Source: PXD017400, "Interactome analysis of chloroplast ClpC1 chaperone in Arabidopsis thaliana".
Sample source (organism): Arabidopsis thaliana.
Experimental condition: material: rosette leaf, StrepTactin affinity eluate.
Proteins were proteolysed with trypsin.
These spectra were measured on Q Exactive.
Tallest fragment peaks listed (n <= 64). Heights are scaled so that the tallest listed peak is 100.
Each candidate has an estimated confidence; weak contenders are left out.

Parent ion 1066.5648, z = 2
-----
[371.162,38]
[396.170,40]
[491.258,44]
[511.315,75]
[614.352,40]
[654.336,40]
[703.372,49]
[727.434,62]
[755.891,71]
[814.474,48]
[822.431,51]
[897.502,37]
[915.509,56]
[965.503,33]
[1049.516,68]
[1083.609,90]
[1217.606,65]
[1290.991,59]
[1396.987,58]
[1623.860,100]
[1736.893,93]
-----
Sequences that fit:
#1 VIESGKISTPAPASDGLLFTE [high, 90%]
Elemental formula: C95H154N22O33 | Theoretical neutral mass: 2131.1049 Da | Error: +4.8 ppm | Neutral mass: 2131.115 Da | Termini: one end was not made by the enzyme | Order taken from the database: V1-K6, P10-A11, P12-G16, L18-E21
Fragment ions:
b6: 614.352
b7: 727.434
b16^2: 755.891
b8: 814.474
b9-H2O: 897.502
b9: 915.509
y10: 1049.516
b11: 1083.609
y12: 1217.606
b17: 1623.860